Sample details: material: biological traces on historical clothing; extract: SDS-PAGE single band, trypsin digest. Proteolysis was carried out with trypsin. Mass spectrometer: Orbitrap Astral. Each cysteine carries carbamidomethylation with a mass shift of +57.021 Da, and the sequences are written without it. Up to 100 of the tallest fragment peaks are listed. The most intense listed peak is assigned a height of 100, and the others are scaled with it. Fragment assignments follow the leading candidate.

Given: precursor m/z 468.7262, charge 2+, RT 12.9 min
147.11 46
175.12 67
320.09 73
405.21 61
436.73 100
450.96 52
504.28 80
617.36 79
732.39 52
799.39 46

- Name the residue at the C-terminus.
  Arginine, i.e. R.

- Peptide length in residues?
  8 residues in total.

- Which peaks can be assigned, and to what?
  175.12 y(1), 320.09 b(3), 405.21 y(3), 436.73 parent-CH4SO 2+, 504.28 y(4), 617.36 y(5), 732.39 y(6)

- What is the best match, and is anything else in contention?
  M[+15.9949]GDIVTER
Conf.: near certain
Other candidates: nothing close

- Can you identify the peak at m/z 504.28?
  m/z 504.28 is assigned as y(4), that is, the last 4 residues (VTER), charge 1+.

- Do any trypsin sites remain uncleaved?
  None were missed.

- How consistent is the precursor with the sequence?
  Calculated m/z 468.7264 implies an error of -0.4 ppm.

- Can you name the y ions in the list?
  y1, y3, y4, y5 and y6.